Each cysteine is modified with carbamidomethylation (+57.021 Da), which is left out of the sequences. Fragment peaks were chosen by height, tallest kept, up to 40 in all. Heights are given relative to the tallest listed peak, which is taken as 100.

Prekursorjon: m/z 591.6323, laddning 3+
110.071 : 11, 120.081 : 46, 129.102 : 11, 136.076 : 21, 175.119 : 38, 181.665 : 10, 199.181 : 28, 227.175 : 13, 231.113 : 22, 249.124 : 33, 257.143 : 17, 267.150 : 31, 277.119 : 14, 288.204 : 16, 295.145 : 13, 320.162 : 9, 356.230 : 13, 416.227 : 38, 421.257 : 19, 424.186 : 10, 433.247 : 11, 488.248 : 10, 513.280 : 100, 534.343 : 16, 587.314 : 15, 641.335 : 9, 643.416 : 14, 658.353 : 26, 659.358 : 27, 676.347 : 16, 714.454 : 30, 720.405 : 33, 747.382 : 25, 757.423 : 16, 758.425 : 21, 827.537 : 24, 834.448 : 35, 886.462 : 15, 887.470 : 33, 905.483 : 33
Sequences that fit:
* LLYGVIDDENQPPGSR	strong, 90%
Precursor error: +0.6 ppm; Share of listed intensity explained: 31%; Bonds covered: 5 of 15; Taxon: Mycobacterium tuberculosis; Observed mass: 1771.875 Da; Order taken from the database: Y3-N10, P13-S15
Explained peaks: 136.076 is Imm-Y | 175.119 is y1 | 199.181 is a2 | 227.175 is b2 | 257.143 is y5++ | 320.162 is internal-YGV | 416.227 is y4 | 433.247 is internal-LYGV | 513.280 is y5 | 641.335 is y6
Another precursor seems to contribute: FFEVAVTPDR (2+), giving 295.145 is b2 | 424.186 is b3 | 488.248 is y4 | 587.314 is y5 | 658.353 is y6 | 757.423 is y7 | 886.462 is y8

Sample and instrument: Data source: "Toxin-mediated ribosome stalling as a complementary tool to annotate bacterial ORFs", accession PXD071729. The analysed material came from Mycobacterium tuberculosis H37Rv. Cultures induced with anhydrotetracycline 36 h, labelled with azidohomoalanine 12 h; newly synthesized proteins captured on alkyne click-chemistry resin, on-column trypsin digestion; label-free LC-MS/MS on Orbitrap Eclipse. Digest: trypsin. The peptides were measured on Orbitrap Eclipse.